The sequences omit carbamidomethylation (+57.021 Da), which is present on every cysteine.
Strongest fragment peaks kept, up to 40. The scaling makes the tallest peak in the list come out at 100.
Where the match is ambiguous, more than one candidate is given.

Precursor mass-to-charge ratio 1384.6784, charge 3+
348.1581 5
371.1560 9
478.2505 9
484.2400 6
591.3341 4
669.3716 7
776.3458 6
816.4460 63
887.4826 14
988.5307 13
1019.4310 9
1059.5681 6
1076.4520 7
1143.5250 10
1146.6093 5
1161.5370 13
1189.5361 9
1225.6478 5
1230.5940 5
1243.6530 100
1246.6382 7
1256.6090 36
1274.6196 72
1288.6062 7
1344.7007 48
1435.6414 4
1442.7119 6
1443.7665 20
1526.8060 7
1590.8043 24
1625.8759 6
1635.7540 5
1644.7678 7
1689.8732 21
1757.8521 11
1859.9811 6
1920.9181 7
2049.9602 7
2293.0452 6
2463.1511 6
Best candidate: YVIGHVCSGSTIPASDIYENEGIVM[+15.9949]VTPSATAPQLTETK (possible) or YVIGHVCSGSTLPASDIYENEGIVM[+15.9949]VTPSATAPQLTETK (possible)
The I/L forms fit the peaks equally well.
Measured neutral mass: 4151.013 Da
Peak identities (top candidate):
348.1581 → internal-M[+15.9949]VT
371.1560 → internal-PASD
478.2505 → y4
484.2400 → internal-PASDI
591.3341 → y5
669.3716 → b6
816.4460 → y7
887.4826 → y8
988.5307 → y9
1059.5681 → y10
1143.5250 → b11-H2O
1146.6093 → y11
1161.5370 → b11
1225.6478 → y12-H2O
1243.6530 → y12
1256.6090 → b12-H2O
1274.6196 → b12
1344.7007 → y13
1442.7119 → b14
1443.7665 → y14
1526.8060 → y15-CH4SO
1590.8043 → y15
1625.8759 → y16-CH4SO
1644.7678 → b16
1689.8732 → y16
1757.8521 → b17
1859.9811 → y18
1920.9181 → b18
2049.9602 → b19
2293.0452 → b21
2463.1511 → b23

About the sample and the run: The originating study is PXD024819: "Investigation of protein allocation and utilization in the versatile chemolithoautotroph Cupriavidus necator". The sample originates from Cupriavidus necator H16. Sample conditions: strain: H16 (DSM 428); genome: GCA_000009285.2; material: whole cells; setting: chemostat steady state; medium: minimal medium, ammonium limitation (fructose carbon source); dilution rate: 0.25 per hour. The protease used was trypsin. These are HCD spectra acquired on Q Exactive HF.